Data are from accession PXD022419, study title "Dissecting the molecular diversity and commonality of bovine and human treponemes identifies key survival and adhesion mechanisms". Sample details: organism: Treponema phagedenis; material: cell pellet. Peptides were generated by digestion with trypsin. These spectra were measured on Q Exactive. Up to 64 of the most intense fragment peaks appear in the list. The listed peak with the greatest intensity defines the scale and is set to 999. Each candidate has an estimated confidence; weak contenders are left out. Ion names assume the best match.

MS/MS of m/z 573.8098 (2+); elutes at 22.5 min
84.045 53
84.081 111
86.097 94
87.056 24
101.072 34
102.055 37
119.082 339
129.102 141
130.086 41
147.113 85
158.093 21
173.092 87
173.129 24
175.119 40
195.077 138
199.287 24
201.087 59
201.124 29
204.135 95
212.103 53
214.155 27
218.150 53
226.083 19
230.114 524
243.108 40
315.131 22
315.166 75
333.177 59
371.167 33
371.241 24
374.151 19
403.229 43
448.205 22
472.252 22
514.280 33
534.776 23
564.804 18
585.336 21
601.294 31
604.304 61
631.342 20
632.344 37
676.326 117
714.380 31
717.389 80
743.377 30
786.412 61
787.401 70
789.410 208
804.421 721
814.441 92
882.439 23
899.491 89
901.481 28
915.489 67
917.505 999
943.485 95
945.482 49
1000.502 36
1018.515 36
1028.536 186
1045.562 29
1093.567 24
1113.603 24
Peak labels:
- y1 +K, 147.113
- y2 +G, 204.135
- y3 +E, 333.177
- y4 +D, 448.205
- y5 +R, 604.304
- y6 +I, 717.389
- y7 +S, 804.421
- y8 +I, 917.505
- y9 +Q, 1045.562
- b2 +TQ, 230.114
- b7, 814.441
- b8 +E, 943.485
- b9 +G, 1000.502
- y1-H2O, 129.102
- y1-NH3, 130.086
- y3-H2O, 315.166
- y7-H2O, 786.412
- y7-NH3, 787.401
- y8-H2O, 899.491
- y9-NH3, 1028.536
- y9-H2O++, 514.280
- b2-H2O, 212.103
- a8, 915.489
- prec-H2O++, 564.804
- IS-CO internal, 173.129
- IS internal, 201.124
- SIRD internal, 472.252
- Imm-E-H2O, 84.045
- Imm-K-NH3, 84.081
- Imm-L/I, 86.097
- Imm-Q, 101.072
- Imm-E, 102.055
Rank 1: TQISIRDEGK
Certainty: very high
Chemical formula: C47H83N15O18
Calculated mass: 1145.6041 Da
Backbone bonds with an ion: 9 of 9
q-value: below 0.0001
From protein: Cyclic nucleotide-binding domain protein (FUT82_04460, A0A0B7GSZ0)
Location: 242-251
Measured neutral mass: 1145.605 Da
Order taken from the database: none